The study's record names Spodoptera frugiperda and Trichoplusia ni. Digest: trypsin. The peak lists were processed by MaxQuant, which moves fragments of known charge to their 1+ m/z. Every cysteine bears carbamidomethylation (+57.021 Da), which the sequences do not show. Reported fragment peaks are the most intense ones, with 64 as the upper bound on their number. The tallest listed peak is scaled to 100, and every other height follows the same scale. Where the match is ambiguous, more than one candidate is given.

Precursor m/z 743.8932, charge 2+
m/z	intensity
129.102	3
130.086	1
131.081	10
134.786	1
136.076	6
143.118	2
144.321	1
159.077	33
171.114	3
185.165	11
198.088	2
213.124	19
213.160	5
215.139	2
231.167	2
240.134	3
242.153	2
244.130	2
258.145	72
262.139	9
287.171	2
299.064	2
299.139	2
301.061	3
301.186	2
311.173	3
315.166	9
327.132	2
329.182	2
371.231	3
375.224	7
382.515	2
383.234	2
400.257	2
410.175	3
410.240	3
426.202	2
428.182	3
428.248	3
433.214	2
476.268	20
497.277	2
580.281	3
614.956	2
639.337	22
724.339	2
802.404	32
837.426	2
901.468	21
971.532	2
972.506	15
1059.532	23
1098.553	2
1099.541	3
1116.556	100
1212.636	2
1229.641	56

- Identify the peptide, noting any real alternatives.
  {"SAVLGSAVYYTIDK": "99%"}

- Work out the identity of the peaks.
  - 129.102: y1-H2O
- 130.086: y1-NH3
- 131.081: a2
- 136.076: Imm-Y
- 143.118: int(AV-CO)
- 159.077: b2
- 171.114: int(AV)
- 185.165: int(VL-CO)
- 213.160: int(VL)
- 215.139: int(TI)
- 240.134: b3-H2O
- 244.130: y2-H2O
- 258.145: b3
- 262.139: y2
- 299.139: int(YY-CO)
- 315.166: int(GSAV)
- 327.132: int(YY)
- 329.182: int(LGSA)
- 371.231: b4
- 375.224: y3
- 400.257: a5
- 410.240: b5-H2O
- 426.202: int(VYY)
- 428.182: int(YYT)
- 428.248: b5
- 476.268: y4
- 497.277: b6-H2O
- 639.337: y5
- 802.404: y6
- 901.468: y7
- 972.506: y8
- 1059.532: y9
- 1098.553: y10-H2O
- 1099.541: y10-NH3
- 1116.556: y10
- 1229.641: y11

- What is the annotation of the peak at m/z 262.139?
  The peak at m/z 262.139 is y2: the last 2 residues (DK), charge 1+.

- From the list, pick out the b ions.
  b2, b3, b4 and b5.